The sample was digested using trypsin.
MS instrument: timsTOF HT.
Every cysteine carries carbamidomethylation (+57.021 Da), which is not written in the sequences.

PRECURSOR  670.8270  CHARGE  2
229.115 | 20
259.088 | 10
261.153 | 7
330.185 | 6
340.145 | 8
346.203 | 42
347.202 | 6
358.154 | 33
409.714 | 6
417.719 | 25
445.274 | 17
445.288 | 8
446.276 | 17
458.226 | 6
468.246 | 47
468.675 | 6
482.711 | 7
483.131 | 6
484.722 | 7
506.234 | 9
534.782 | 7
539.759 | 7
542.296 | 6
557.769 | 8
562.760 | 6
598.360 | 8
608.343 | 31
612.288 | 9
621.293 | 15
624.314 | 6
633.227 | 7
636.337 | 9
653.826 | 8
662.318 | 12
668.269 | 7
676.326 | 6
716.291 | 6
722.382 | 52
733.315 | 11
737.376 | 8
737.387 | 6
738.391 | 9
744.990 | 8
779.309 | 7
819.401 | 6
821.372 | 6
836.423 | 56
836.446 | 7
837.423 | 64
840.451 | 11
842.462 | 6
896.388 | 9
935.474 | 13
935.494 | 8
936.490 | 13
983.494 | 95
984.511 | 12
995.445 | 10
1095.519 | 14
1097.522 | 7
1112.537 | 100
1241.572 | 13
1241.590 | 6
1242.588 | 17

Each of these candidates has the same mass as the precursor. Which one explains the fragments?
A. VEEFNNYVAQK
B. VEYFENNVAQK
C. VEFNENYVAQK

A - VEEFNNYVAQK.

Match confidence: high, 99%
Ion assignments: b2 229.115; b3-H2O 340.145; y3 346.203; b3 358.154; y4 445.274; y5 608.343; y10-H2O 2+ 612.288; y10 2+ 621.293; parent-NH3 2+ 662.318; b6-NH3 716.291; y6 722.382; b6 733.315; y7-NH3 819.401; y7 836.423; b7 896.388; y8 983.494; b8 995.445; y9-NH3 1095.519; y9 1112.537; y10 1241.572